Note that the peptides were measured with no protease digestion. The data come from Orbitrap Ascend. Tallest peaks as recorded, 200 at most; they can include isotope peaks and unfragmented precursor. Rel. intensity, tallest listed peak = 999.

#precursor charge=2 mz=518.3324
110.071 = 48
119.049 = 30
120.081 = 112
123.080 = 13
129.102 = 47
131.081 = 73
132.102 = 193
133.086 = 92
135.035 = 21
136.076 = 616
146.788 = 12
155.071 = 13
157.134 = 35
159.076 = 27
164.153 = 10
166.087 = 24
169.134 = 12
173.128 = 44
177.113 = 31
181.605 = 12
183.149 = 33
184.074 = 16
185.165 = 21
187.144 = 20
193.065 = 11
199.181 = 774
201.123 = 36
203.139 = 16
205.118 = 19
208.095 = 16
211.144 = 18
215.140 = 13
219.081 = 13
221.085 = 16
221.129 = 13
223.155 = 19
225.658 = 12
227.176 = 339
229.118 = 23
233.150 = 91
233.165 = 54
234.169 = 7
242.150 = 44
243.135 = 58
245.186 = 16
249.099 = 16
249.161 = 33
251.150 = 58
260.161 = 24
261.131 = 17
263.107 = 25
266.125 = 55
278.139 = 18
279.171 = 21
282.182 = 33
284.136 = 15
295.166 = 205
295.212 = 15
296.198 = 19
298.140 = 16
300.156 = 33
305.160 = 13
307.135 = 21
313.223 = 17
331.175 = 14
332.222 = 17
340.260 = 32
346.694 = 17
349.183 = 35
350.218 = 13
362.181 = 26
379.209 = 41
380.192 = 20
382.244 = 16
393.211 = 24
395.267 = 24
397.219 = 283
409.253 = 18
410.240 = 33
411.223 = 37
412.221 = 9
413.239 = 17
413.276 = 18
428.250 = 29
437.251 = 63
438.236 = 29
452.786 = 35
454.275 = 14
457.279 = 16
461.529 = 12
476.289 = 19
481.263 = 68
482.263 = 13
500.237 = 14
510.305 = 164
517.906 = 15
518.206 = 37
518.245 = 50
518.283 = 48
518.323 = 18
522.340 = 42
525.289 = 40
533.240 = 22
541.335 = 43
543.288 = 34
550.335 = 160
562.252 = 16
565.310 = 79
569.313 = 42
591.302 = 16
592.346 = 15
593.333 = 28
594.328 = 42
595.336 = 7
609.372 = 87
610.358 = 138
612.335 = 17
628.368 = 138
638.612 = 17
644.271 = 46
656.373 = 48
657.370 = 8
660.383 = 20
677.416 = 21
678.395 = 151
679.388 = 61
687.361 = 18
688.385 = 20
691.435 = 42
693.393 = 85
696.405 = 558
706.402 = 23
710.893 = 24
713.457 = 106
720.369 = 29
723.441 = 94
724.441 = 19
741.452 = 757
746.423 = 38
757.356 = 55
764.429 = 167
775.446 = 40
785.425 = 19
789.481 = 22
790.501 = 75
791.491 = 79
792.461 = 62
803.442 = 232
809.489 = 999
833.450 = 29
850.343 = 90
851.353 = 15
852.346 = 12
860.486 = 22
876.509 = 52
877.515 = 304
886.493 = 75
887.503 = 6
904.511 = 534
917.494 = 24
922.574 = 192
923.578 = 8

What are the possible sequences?
ILLSVLHQL, 99%

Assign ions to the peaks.
809.489 -> y7, 199.181 -> a2, 696.405 -> y6, 227.176 -> b2, 397.219 -> y3, 132.102 -> y1, 922.574 -> y8, 510.305 -> y4, 678.395 -> y6-H2O, 609.372 -> y5, 437.251 -> internal SVLH, 792.461 -> y7-NH3, 243.135 -> y2-NH3, 110.071 -> Imm-H, 242.150 -> y2-H2O, 379.209 -> y3-H2O, 452.786 -> b8 2+, 340.260 -> b3, 260.161 -> y2, 380.192 -> y3-NH3, 413.276 -> internal LLSV, 592.346 -> y5-NH3, 350.218 -> internal VLH, 923.578 -> y8 iso1
Probable co-eluting peptide: SAIDRIFTL/2 at m/z 518.30, with 159.076 -> b2, 233.150 -> y2, 543.288 -> b5, 656.373 -> b6, 764.429 -> y6, 803.442 -> b7, 877.515 -> y7